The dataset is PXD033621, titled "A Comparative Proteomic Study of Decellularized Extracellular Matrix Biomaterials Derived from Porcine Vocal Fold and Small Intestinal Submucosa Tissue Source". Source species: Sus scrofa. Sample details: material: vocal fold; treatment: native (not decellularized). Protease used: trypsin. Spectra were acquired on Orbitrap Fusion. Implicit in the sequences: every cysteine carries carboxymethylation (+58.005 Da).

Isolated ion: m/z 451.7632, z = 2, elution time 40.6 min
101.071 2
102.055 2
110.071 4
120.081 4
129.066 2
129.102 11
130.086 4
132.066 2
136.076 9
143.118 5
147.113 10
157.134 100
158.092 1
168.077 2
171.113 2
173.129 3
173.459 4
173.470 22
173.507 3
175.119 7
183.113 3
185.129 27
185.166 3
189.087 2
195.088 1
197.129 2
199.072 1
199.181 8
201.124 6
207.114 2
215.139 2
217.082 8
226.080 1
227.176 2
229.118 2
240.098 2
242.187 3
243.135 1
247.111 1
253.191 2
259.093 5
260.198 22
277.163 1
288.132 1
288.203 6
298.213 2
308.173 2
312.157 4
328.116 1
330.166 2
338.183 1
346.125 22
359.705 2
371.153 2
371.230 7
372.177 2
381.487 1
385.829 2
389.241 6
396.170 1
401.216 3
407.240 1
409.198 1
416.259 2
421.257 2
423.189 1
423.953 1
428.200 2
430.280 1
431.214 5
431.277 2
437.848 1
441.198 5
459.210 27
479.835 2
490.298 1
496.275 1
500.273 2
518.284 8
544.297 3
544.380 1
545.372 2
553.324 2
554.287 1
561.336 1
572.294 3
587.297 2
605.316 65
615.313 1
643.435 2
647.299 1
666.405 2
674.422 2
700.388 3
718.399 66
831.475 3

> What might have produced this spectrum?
{"ALISEEIK": "99%"}

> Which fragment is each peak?
102.055 -> immonium E; 129.102 -> y1-H2O; 130.086 -> y1-NH3; 147.113 -> y1; 157.134 -> a2; 173.129 -> internal-IS-CO; 183.113 -> internal-IS-H2O; 185.129 -> b2; 189.087 -> internal-SE-CO; 199.072 -> internal-SE-H2O; 199.181 -> internal-LI-CO; 201.124 -> internal-IS; 215.139 -> internal-EI-CO; 217.082 -> internal-SE; 227.176 -> internal-LI; 242.187 -> y2-H2O; 243.135 -> internal-EI; 259.093 -> internal-EE; 260.198 -> y2; 298.213 -> b3; 312.157 -> internal-ISE-H2O; 328.116 -> internal-SEE-H2O; 330.166 -> internal-ISE; 346.125 -> internal-SEE; 359.705 -> y6(2+); 371.230 -> y3-H2O; 372.177 -> internal-EEI; 389.241 -> y3; 407.240 -> y7-H2O(2+); 459.210 -> internal-ISEE; 496.275 -> b5-H2O; 500.273 -> y4-H2O; 518.284 -> y4; 605.316 -> y5; 700.388 -> y6-H2O; 718.399 -> y6